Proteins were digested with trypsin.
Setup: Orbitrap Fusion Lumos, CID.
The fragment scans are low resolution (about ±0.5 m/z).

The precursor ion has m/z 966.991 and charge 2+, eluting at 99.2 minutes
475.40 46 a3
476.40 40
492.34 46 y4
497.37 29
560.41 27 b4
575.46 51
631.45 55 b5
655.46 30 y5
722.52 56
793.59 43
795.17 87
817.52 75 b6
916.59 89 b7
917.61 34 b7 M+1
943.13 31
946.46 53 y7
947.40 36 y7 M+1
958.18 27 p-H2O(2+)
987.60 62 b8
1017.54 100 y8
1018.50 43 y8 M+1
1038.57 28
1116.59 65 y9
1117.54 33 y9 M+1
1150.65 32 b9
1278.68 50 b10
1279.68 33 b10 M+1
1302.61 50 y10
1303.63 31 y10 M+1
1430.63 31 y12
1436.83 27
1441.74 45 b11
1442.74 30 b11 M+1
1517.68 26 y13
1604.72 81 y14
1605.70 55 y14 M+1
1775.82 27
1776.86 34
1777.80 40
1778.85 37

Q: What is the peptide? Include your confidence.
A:
- (tmt)-VSSGAWVAYQYPGYR - 0.99

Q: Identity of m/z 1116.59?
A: What appears at m/z 1116.59 is y9, namely the last 9 residues (VAYQYPGYR), charge 1+.

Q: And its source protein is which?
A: Beta-crystallin A2 (CRYBA2, P53672, Homo sapiens), residues 145 to 159; the same sequence is also encoded elsewhere (other genes: 1).

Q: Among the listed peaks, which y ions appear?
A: y4, y5, y7, y8, y9, y10, y12, y13 and y14.